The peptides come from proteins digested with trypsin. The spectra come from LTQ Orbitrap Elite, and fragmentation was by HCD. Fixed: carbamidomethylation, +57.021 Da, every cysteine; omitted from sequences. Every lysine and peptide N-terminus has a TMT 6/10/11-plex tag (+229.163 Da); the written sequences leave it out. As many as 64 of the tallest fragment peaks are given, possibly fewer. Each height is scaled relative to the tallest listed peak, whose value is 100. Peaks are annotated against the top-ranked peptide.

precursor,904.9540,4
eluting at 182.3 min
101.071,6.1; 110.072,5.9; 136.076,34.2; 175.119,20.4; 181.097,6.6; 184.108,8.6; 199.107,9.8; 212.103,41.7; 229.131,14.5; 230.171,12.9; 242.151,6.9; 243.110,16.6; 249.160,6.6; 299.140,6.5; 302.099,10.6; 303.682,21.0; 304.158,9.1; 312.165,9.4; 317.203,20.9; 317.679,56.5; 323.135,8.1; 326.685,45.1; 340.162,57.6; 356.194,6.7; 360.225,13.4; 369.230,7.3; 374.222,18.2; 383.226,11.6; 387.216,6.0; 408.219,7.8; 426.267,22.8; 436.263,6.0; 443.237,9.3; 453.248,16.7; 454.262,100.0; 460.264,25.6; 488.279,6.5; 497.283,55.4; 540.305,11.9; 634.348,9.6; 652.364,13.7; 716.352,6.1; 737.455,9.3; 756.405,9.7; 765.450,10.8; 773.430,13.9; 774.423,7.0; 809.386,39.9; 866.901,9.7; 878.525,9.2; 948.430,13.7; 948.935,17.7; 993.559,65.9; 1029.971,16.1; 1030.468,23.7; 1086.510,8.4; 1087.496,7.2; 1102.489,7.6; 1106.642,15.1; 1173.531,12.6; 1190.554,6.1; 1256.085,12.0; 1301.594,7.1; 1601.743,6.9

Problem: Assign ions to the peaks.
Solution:
| m/z | ion |
|---|---|
| 175.119 | y1 +R |
| 304.158 | y2 +E |
| 460.264 | y3 +R |
| 773.430 | y6 +VVD |
| 387.216 | y6++ |
| 1190.554 | y10 |
| 716.352 | y12++ +LQ |
| 809.386 | y14++ +GE |
| 866.901 | y15++ +D |
| 948.430 | y16++ +Y |
| 1029.971 | y17++ +Y |
| 1086.510 | y18++ +L |
| 1256.085 | y21++ +PNQ |
| 317.203 | b1 +S |
| 454.262 | b2 +H |
| 652.364 | b4 +PT |
| 326.685 | b4++ |
| 765.450 | b5 +I |
| 383.226 | b5++ |
| 878.525 | b6 +L |
| 993.559 | b7 +D |
| 497.283 | b7++ |
| 1106.642 | b8 +I |
| 443.237 | y3-NH3 |
| 756.405 | y6-NH3 |
| 1102.489 | y9-NH3 |
| 1173.531 | y10-NH3 |
| 1301.594 | y11-NH3 |
| 634.348 | b4-H2O |
| 317.679 | b4-H2O++ |
| 374.222 | b5-H2O++ |
| 488.279 | b7-H2O++ |
| 426.267 | a2 |
| 737.455 | a5 |
| 181.097 | int(PT-H2O) |
| 184.108 | int(PN-CO) |
| 199.107 | int(PT) |
| 212.103 | int(PN) |
| 242.151 | int(QL) |
| 243.110 | int(NQ) |
| 302.099 | int(DGE) |
| 340.162 | int(PNQ) |
| 356.194 | int(NQL) |
| 453.248 | int(IPNQ) |
| 540.305 | int(PTILD) |
| 101.071 | immonium Q |
| 110.072 | immonium H |
| 136.076 | immonium Y |
| 230.171 | cleaved tag |
| 948.935 | y16++ iso1 |
| 1030.468 | y17++ iso1 |

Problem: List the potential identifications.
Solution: SHPTILDIPNQLYYDGELQACADVVDRER
Probability: 99%

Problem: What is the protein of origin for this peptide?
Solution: Putative helicase MOV-10 (Mov10, P23249), residues 735 to 763.